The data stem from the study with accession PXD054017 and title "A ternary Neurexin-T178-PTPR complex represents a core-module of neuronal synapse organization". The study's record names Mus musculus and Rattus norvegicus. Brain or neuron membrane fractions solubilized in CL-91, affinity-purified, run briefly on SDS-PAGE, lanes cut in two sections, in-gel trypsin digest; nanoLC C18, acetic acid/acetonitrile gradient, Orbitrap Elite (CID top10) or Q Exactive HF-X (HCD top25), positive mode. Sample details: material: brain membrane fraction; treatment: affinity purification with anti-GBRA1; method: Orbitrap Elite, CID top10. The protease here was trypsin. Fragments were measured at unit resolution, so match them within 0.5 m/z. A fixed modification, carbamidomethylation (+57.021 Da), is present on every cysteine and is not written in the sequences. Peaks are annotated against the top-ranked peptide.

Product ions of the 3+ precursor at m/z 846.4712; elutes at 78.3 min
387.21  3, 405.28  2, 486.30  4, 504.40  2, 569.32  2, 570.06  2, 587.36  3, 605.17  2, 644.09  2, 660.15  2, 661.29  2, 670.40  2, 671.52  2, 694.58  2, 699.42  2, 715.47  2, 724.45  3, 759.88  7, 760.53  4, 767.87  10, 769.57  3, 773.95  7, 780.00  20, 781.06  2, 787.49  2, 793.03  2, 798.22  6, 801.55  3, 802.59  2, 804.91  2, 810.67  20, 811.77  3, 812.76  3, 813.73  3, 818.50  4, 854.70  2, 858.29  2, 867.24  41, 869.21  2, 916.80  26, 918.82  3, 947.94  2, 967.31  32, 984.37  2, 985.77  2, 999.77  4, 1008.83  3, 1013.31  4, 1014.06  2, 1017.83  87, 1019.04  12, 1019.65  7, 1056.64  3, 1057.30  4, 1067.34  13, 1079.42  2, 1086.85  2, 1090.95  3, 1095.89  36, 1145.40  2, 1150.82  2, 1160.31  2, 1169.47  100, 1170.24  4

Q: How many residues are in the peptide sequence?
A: It contains 24 residues.

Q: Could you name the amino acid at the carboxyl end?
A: Lysine, i.e. K.

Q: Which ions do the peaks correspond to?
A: b4-H2O = 387.21, b5-H2O = 486.30, b6-H2O = 587.36, y12 2+ = 644.09, y13 2+ = 694.58, y14 2+ = 759.88, b15-H2O 2+ = 767.87, y22 3+ = 780.00, y15 2+ = 810.67, y16 2+ = 867.24, y17 2+ = 916.80, y18 2+ = 967.31, y19 2+ = 1017.83, b10 = 1019.65, y20 2+ = 1067.34, y21 2+ = 1095.89, y22 2+ = 1169.47

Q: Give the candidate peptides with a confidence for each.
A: TVFGVTTVLTMTTLSISARNSLPK
Assignment confidence: 99%